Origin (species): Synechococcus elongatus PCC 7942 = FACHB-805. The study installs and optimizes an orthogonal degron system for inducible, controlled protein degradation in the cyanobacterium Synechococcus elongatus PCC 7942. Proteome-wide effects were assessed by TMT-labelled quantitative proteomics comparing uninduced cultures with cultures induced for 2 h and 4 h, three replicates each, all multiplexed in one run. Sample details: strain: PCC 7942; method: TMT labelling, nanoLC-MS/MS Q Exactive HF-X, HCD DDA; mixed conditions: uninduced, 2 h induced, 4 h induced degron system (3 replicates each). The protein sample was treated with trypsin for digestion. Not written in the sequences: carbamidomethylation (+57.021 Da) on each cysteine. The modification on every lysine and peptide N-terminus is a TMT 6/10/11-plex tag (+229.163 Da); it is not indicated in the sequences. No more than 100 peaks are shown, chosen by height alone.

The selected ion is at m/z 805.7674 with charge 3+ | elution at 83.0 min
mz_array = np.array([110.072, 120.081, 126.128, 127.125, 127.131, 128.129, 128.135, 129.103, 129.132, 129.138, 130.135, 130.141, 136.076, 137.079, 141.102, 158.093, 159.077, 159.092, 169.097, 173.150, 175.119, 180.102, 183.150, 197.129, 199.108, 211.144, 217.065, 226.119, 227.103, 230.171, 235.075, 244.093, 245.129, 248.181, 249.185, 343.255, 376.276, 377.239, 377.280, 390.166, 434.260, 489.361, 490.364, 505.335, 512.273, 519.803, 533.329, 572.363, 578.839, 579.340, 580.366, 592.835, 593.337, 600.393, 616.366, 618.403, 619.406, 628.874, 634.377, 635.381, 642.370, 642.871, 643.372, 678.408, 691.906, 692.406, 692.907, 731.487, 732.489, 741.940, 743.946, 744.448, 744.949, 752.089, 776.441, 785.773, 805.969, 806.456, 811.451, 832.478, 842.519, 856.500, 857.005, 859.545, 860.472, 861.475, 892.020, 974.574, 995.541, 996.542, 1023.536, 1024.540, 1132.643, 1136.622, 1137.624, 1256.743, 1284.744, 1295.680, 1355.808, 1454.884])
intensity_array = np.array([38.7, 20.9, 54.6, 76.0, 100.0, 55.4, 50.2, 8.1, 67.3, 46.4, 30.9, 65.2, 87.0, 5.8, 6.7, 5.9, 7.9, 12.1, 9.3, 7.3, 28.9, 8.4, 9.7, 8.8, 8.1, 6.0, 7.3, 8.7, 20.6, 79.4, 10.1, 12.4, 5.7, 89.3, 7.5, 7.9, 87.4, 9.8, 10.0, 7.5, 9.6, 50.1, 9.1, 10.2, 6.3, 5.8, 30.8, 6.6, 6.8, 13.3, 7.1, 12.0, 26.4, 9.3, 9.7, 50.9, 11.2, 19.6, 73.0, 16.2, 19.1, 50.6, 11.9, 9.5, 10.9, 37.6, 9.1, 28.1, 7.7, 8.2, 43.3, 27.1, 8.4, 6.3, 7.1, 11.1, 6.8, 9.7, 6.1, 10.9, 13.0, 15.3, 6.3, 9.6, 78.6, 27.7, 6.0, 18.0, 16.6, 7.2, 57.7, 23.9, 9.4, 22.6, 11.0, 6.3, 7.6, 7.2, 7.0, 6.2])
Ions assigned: y1 +K (376.276) | y2 +I (489.361) | y3 +E (618.403) | y4 +L (731.487) | y5 +Q (859.545) | y6 +D (974.574) | y8 +SA (1132.643) | b1 +F (377.239) | b2 +G (434.260) | b3 +V (533.329) | b4 +T (634.377) | b6 +PE (860.472) | b7 +Y (1023.536) | b8 +L (1136.622) | y3-H2O (600.393) | y5-NH3 (842.519) | b4-H2O (616.366) | a3 (505.335) | a6 (832.478) | a7 (995.541) | internal SA (159.077) | internal TP (199.108) | internal M(ox)S-H2O (217.065) | internal PE (227.103) | internal M(ox)S (235.075) | internal DQ (244.093) | internal PEY (390.166) | F immonium (120.081) | Y immonium (136.076) | intact tag (230.171) | tag reporter (126.128) | tag reporter (127.125) | tag reporter (127.131) | tag reporter (128.129) | tag reporter (128.135) | tag reporter (129.132) | tag reporter (129.138) | tag reporter (130.135) | tag reporter (130.141) | Y immonium isotope (137.079) | y1 isotope (377.280) | y2 isotope (490.364) | y3 isotope (619.406) | b4 isotope (635.381) | y4 isotope (732.489) | b6 isotope (861.475) | a7 isotope (996.542) | b7 isotope (1024.540) | b8 isotope (1137.624)
Match: FGVTPEYLM(ox)SADQLEIK
Probability correct: 99%
Modifications: oxidation on M9 | Calculated monoisotopic mass: 2414.2809 Da | Precursor error: -0.2 ppm | Matched intensity: 68% | Bonds covered: 14 of 16 | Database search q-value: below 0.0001 | Observed mass: 2414.280 Da | Stretches of unproven order: P5-E6, S10-A11